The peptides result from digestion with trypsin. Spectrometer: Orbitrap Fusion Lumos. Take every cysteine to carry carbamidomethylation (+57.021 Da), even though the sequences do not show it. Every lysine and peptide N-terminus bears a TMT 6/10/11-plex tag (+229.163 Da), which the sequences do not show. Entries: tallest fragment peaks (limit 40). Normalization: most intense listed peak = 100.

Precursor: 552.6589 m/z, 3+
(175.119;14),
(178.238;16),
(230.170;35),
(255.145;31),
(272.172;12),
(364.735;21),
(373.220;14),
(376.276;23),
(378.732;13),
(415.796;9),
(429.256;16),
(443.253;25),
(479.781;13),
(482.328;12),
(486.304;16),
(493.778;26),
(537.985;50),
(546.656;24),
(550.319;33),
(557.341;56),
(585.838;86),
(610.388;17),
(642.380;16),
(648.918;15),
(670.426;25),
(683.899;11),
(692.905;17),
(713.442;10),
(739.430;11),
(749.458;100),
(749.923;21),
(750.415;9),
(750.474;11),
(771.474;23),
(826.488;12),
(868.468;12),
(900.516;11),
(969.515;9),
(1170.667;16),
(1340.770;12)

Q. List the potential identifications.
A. {"RLQEETLAITPR": "very high"}

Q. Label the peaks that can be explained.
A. 175.119 [y1+] | 230.170 [tag ion] | 255.145 [y2-NH3+] | 272.172 [y2+] | 373.220 [y3+] | 378.732 [b4++] | 443.253 [b5++] | 482.328 [b2-NH3+] | 486.304 [y4+] | 493.778 [b6++] | 546.656 [parent-H2O+++] | 550.319 [b7++] | 557.341 [y5+] | 585.838 [b8++] | 610.388 [b3-NH3+] | 642.380 [b9++] | 670.426 [y6+] | 683.899 [b10-H2O++] | 692.905 [b10++] | 739.430 [b4-NH3+] | 771.474 [y7+] | 868.468 [b5-NH3+] | 900.516 [y8+] | 969.515 [b6-NH3+] | 1170.667 [b8+]

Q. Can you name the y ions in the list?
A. y1, y2, y3, y4, y5, y6, y7 and y8.

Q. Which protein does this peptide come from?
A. Villin-1 (VIL1, A0ABI7YPH3), residues 609 to 620.

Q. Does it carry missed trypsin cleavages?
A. Count: 1. Location: after R1.